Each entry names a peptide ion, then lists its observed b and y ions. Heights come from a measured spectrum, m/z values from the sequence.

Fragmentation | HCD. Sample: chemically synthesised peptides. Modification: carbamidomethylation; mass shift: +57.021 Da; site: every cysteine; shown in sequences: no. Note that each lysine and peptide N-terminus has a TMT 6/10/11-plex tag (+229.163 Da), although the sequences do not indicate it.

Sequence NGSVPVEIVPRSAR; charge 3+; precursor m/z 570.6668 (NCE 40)
175.12 31 y1
246.16 2 y2
293.67 12 y5^2
333.19 6 y3
343.21 7 y6^2
344.21 8 b1
399.75 25 y7^2
401.23 8 b2
464.27 3 y8^2
488.27 56 b3
513.81 1 y9^2
562.33 31 y10^2
586.34 20 y5
587.34 100 b4
611.87 3 y11^2
655.38 2 y12^2
683.89 5 y13^2
684.39 7 b5
685.41 6 y6
689.41 3 b11^2
732.92 2 b12^2
768.44 5 b13^2
783.46 17 b6
798.49 6 y7
912.50 30 b7
927.54 6 y8
1025.58 4 b8
1026.61 5 y9
1123.66 19 y10
1124.65 12 b9
1222.73 1 y11

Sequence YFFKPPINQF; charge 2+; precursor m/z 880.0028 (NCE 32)
166.09 2 y1
294.14 2 y2
393.23 22 b1
408.19 2 y3
540.30 17 b2
571.34 13 b5^2
618.32 4 y5
619.87 2 b6^2
676.41 41 b7^2
687.37 15 b3
715.38 100 y6
733.43 49 b8^2
797.46 47 b9^2
1044.63 57 b4
1072.64 13 y7
1141.68 1 b5
1219.70 8 y8
1351.82 5 b7
1366.77 12 y9
1465.86 3 b8

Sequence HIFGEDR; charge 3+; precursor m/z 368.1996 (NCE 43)
175.12 60 y1
184.12 11 b1^2
290.15 30 y2
367.23 100 b1
419.19 3 y3
476.21 24 y4
480.31 4 b2
623.28 12 y5

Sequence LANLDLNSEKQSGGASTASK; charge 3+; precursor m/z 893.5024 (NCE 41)
343.25 98 b1
376.28 49 y1
414.29 58 b2
463.31 46 y2
528.33 70 b3
534.34 28 y3
635.39 22 y4
641.42 19 b4
722.42 22 y5
740.43 19 y11^2
756.45 100 b5
778.96 12 b10^2
793.46 8 y6
842.99 8 b11^2
848.47 6 y13^2
850.48 15 y7
869.53 16 b6
886.50 6 b12^2
905.49 7 y14^2
907.50 24 y8
915.01 5 b13^2
943.52 4 b14^2
962.03 12 y15^2
983.57 17 b7
994.54 28 y9
1019.54 6 y16^2
1070.60 5 b8
1122.60 12 y10
1199.65 10 b9

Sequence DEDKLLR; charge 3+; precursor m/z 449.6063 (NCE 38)
175.12 100 y1
288.20 6 y2
345.20 16 b1
379.78 52 y4^2
401.29 5 y3
437.29 12 y5^2
473.77 85 b4^2
501.81 31 y6^2
530.31 72 b5^2
586.85 41 b6^2
589.27 38 b3

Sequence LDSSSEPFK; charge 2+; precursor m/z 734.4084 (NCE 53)
343.25 48 b1
376.28 57 y1
458.28 100 b2
523.34 16 y2
545.31 26 b3
620.40 24 y3
632.35 20 b4
719.38 11 b5
848.42 4 b6

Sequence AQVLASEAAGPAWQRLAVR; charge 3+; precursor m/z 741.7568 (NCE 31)
175.12 100 y1
274.19 5 y2
301.21 35 b1
307.71 5 y5^2
345.22 10 y3
429.27 29 b2
458.31 11 y4
464.78 16 y7^2
528.33 42 b3
548.82 11 y9^2
577.33 21 y10^2
612.85 10 y11^2
641.42 40 b4
648.37 98 y12^2
712.46 40 b5
791.93 34 y15^2
799.49 19 b6
848.47 39 y16^2
898.00 34 y17^2
928.53 61 b7
940.02 8 b16^2
962.03 61 y18^2
975.54 52 b17^2
999.57 29 b8
1025.08 89 b18^2
1070.60 29 b9
1127.63 29 b10
1295.72 6 b12

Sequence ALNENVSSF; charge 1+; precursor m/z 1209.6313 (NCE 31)
301.21 35 b1
414.29 32 b2
528.33 33 b3
657.38 46 b4
771.42 100 b5
870.49 42 b6
957.52 23 b7
1044.55 9 b8

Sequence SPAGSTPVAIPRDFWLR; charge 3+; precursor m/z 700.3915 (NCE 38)
175.12 100 y1
288.20 12 y2
317.20 64 b1
474.28 4 y3
485.29 15 b3
495.27 11 y7^2
542.31 31 b4
587.33 4 y9^2
621.35 75 y4
629.35 36 b5
730.39 65 b6
735.91 4 y12^2
736.38 15 y5
739.91 14 b13^2
779.43 2 y13^2
807.94 3 y14^2
813.45 5 b14^2
843.46 8 y15^2
891.99 28 y16^2
892.48 34 y6
906.49 3 b15^2
926.51 13 b8
963.03 4 b16^2
989.53 8 y7
997.55 14 b9
1110.64 7 b10
1173.65 2 y9
1369.77 6 y11
1625.88 4 b14

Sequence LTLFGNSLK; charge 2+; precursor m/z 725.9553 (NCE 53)
343.25 100 b1
376.28 34 y1
444.30 64 b2
489.36 7 y2
557.39 16 b3
576.39 5 y3
690.43 1 y4
704.45 5 b4
747.46 3 y5
761.48 3 b5
875.52 2 b6
894.52 1 y6

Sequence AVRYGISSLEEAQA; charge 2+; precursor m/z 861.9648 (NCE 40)
218.11 10 y2
301.21 22 b1
400.28 8 b2
488.79 7 b7^2
532.31 32 b8^2
556.38 11 b3
588.85 33 b9^2
653.37 100 b10^2
717.89 62 b11^2
753.41 16 b12^2
776.46 3 b5
817.44 5 b13^2
889.55 5 b6
976.58 4 b7
1063.61 7 b8
1176.69 5 b9
1305.74 15 b10
1434.78 12 b11